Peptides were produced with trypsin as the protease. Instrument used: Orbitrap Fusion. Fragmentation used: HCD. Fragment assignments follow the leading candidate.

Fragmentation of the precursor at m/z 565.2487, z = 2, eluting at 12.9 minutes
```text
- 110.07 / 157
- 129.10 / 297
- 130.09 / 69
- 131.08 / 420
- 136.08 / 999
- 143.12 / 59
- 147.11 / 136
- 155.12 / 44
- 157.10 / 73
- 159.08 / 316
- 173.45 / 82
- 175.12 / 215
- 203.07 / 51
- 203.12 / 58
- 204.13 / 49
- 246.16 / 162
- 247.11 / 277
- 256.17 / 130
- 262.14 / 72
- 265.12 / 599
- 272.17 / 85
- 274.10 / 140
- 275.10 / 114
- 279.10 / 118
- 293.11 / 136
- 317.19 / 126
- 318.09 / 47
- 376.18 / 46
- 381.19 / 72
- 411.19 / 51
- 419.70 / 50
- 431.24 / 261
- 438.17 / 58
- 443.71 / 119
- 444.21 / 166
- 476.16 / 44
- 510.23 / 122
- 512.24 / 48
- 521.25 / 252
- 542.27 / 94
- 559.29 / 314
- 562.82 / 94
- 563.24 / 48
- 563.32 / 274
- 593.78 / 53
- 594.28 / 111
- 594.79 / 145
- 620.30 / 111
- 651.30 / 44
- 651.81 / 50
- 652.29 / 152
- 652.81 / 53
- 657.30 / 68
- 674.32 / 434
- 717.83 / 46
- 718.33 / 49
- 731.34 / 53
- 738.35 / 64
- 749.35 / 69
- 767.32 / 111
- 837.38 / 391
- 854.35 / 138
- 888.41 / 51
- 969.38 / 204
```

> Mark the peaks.
175.12 y_1 +R | 246.16 y_2 +A | 317.19 y_3 +A | 431.24 y_4 +N | 559.29 y_5 +Q | 674.32 y_6 +D | 837.38 y_7 +Y | 293.11 b_2 +EY | 542.27 y_5-NH3 | 657.30 y_6-NH3 | 275.10 b_2-H2O | 438.17 b_3-H2O | 265.12 a_2 | 279.10 YD internal | 136.08 immonium Y

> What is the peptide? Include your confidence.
{"EYYDQNAAR": "99%"}

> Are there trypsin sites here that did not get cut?
Missed sites: 0.

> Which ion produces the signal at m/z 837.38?
m/z 837.38 is y_7: the last 7 residues (YDQNAAR), charge 1+.

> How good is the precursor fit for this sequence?
That is an error of -0.7 ppm, since the calculated m/z is 565.2491.